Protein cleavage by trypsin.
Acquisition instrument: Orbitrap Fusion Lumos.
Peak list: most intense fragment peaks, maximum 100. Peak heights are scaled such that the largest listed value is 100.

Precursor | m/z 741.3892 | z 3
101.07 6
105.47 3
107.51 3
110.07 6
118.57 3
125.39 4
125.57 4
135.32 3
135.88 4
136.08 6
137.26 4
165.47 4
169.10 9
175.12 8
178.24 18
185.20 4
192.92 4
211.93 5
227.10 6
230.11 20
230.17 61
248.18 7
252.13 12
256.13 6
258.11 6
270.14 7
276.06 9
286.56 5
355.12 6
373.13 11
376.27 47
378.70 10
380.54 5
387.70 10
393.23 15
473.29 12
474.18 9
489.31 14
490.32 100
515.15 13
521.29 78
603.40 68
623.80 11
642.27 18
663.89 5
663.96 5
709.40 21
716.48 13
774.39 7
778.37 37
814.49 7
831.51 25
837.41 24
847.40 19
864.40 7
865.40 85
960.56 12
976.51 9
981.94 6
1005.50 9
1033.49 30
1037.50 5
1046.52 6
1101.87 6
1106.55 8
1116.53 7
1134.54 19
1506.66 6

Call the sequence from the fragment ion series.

For the precursor at m/z 741.3892 in charge state 3+, the neutral mass is 2221.146 Da.

Reading the y ions from the C-terminus, with water plus a proton (19.018) as the start:
y1 376.27: +357.25 = K(+229.16)
y2 490.32: +114.05 = N
y3 603.40: +113.08 = L/I
y4 716.48: +113.08 = L/I
y5 831.51: +115.03 = D
y6 960.56: +129.05 = E
Between the last y ion and the whole peptide (MH+): 1261.59 = a gap of unknown composition

The b series is read from the N-terminus and starts from a proton (1.007):
b1 393.23: +392.22 = Y with the terminal +229.16
b2 521.29: +128.06 = Q
b4 778.37: +257.08 = tentatively C(+57.02) + P, order unknown
b5 865.40: +87.03 = S
b7 1033.49: +168.09 = tentatively A + P, order unknown
b8 1134.54: +101.05 = T
b(n) 1506.66: +372.12 = a gap of unknown composition

Between the cleavages of b 1134.54 and y 960.56, by the precursor mass: 128.06 = Q

These singly charged ions give only part of the sequence: (tmt)-YQ(257.08 Da)S(168.09 Da)TQEDLLNK(tmt). L stands for leucine or isoleucine, which have the same mass.

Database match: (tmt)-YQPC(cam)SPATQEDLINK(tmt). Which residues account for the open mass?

- PC(cam): calculated 257.083, observed 257.08
- PA: calculated 168.090, observed 168.09
Whole peptide: calculated 2221.145 Da, measured 2221.146.

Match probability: 99%
Assignments: 101.07 is imm. Q, 136.08 is imm. Y, 169.10 is PA internal, 230.11 is TQ internal, 230.17 is whole tag, 252.13 is PAT-H2O internal, 256.13 is SPA internal, 258.11 is QE internal, 270.14 is PAT internal, 355.12 is QED-H2O internal, 373.13 is QED internal, 376.27 is y_1, 393.23 is b_1, 473.29 is y_2-NH3, 474.18 is TQED internal, 490.32 is y_2, 521.29 is b_2, 603.40 is y_3, 642.27 is PATQED internal, 716.48 is y_4, 778.37 is b_4, 814.49 is y_5-NH3, 831.51 is y_5, 837.41 is a_5, 847.40 is b_5-H2O, 865.40 is b_5, 960.56 is y_6, 1005.50 is a_7, 1033.49 is b_7, 1106.55 is a_8, 1116.53 is b_8-H2O, 1134.54 is b_8, 1506.66 is b_11